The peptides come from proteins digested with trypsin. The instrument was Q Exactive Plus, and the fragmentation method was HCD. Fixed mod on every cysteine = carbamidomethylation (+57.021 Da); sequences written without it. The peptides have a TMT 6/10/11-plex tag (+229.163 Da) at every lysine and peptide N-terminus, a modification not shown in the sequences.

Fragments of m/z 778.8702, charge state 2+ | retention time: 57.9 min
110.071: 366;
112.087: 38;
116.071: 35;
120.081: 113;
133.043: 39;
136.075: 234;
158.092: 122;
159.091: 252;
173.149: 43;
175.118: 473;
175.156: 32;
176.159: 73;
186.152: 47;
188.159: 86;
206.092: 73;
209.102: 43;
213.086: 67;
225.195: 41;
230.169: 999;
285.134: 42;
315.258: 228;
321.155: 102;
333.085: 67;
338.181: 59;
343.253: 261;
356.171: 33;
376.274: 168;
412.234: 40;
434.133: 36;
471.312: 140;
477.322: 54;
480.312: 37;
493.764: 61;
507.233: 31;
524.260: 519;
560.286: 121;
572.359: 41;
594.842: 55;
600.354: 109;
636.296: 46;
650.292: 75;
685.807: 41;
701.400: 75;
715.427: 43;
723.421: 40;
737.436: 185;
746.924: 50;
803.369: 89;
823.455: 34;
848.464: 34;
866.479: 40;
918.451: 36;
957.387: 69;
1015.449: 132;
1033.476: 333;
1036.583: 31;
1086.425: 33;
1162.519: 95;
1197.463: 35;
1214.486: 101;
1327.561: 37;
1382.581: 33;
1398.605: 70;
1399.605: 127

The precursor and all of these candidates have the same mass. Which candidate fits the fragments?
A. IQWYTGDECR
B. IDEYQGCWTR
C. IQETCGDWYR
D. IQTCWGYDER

Selected: C, IQETCGDWYR. b and y ions with a match: 5 for A, 3 for B, 12 for C and 6 for D.

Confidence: 99%
Explained peaks:
230.169	tag ion
524.260	y3
175.118	y1
1033.476	b7
343.253	b1
159.091	imm(W)
136.075	imm(Y)
315.258	a1
471.312	b2
158.092	y1-NH3
600.354	b3
321.155	y2-NH3
1214.486	y9
701.400	b4
957.387	y7
333.085	CGD internal
338.181	y2
572.359	a3
133.043	imm(C(cam))
112.087	imm(R-NH3)
434.133	TCGD internal
918.451	b6
1197.463	y9-NH3
1086.425	y8
507.233	y3-NH3